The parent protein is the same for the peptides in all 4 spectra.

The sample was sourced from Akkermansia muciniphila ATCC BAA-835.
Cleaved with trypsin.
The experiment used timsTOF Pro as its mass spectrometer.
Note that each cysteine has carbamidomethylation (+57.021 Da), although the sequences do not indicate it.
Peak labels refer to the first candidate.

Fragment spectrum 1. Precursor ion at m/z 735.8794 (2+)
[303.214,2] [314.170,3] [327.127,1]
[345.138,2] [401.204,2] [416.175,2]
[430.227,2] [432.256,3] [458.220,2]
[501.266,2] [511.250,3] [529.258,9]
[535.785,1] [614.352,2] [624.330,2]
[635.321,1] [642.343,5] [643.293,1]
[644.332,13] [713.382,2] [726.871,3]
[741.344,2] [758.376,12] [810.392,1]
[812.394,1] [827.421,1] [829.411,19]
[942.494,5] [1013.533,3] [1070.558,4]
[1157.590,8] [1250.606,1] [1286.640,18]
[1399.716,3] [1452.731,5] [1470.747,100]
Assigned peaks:
y2 +KR: 303.214
y3 +E: 432.256
y5 +PD: 644.332
y6 +N: 758.376
y7 +A: 829.411
y8 +I: 942.494
y9 +A: 1013.533
y10 +G: 1070.558
y10²⁺: 535.785
y11 +S: 1157.590
y12 +E: 1286.640
y13 +L: 1399.716
b3 +ALE: 314.170
b4 +S: 401.204
b5 +G: 458.220
b6 +A: 529.258
b7 +I: 642.343
b8 +A: 713.382
b9 +N: 827.421
y6-NH3: 741.344
y7-NH3: 812.394
b6-H2O: 511.250
b7-H2O: 624.330
b9-NH3: 810.392
a5: 430.227
a6: 501.266
a7: 614.352
precursor-H2O²⁺: 726.871
precursor: 1470.747
int. NPD: 327.127
int. ESGA: 345.138
Peptide: ALESGAIANPDEKR (prob. 99%)

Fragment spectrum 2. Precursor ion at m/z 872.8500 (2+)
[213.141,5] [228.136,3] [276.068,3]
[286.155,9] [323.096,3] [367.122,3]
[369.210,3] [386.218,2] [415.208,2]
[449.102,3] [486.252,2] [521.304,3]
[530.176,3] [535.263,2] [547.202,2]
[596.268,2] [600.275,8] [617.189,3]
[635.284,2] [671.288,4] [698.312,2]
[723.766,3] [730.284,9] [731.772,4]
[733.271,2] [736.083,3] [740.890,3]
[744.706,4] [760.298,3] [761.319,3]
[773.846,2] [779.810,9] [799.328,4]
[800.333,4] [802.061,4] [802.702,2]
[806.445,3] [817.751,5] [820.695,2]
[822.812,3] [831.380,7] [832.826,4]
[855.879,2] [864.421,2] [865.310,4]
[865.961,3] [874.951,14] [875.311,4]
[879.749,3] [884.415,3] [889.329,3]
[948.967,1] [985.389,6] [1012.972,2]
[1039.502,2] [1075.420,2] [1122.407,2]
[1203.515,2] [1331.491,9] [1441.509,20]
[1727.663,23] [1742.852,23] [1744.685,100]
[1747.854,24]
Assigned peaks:
y6: 799.328
y8 +AD: 985.389
y11 +ADC: 1331.491
y12²⁺ +Q: 730.284
y13²⁺ +V: 779.810
b2 +WV: 286.155
b5 +QAD: 600.275
b6 +C: 760.298
b9 +ADE: 1075.420
a3: 386.218
precursor: 1744.685
Peptide: WVQADCADEDTFCK (prob. 99%)

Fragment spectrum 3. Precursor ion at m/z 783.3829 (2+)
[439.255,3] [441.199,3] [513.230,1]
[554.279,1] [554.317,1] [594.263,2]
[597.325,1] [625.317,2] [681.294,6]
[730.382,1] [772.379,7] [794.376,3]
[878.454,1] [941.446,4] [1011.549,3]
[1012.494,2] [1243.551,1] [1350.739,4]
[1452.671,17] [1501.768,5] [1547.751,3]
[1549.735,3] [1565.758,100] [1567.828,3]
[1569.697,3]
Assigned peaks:
y5: 594.263
y6 +S: 681.294
y7 +L: 794.376
y8 +F: 941.446
y9 +A: 1012.494
y13: 1452.671
b4: 439.255
b5 +D: 554.279
b6 +A: 625.317
b7 +F: 772.379
y7-CH4SO: 730.382
a6: 597.325
precursor: 1565.758
int. PLDD: 441.199
Peptide: LPLDDAFLSSM[Oxidation]QGR (prob. 99%)

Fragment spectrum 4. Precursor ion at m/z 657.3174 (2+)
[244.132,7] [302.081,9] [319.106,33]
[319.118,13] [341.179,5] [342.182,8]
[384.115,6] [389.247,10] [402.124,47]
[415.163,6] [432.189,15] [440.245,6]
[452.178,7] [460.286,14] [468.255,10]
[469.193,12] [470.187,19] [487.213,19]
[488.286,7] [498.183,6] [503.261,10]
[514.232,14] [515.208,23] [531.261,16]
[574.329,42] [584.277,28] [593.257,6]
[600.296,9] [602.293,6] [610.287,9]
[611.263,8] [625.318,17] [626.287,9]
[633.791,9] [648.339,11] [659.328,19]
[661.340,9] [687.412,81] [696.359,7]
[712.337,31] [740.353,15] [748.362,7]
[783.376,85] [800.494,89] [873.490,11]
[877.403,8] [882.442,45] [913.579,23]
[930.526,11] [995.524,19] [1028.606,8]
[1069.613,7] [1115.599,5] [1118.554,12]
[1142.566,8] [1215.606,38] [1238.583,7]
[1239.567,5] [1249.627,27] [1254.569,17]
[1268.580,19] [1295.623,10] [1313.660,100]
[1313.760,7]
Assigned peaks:
y4: 584.277
y5 +Q: 712.337
y6 +A: 783.376
y7 +V: 882.442
y8 +L: 995.524
y9 +M[Oxidation]: 1142.566
y10²⁺ +G: 600.296
b3 +NGM[Oxidation]: 319.106
b4 +L: 432.189
b5 +V: 531.261
b6 +A: 602.293
b3-NH3: 302.081
b4-NH3: 415.163
b5-NH3: 514.232
a5: 503.261
precursor-CH4SO²⁺: 625.318
Peptide: NGM[Oxidation]LVAQDFFR (prob. 99%)
Probably co-isolated: DGNDILLNATLR (2+), giving y3 389.247, b4 402.124, y4 460.286, b5 515.208, y5 574.329, y6 687.412, y7 800.494, y8 913.579, y9 1028.606

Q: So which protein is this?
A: Glucose-6-phosphate isomerase (pgi, B2UNS2).

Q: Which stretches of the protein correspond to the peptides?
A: LPLDDAFLSSMQGR (26-39), ALESGAIANPDEKR (49-62), NGMLVAQDFFR (179-189), WVQADCADEDTFCK (501-514).

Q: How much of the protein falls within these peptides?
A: Sequence coverage: 53/515 residues, 10%.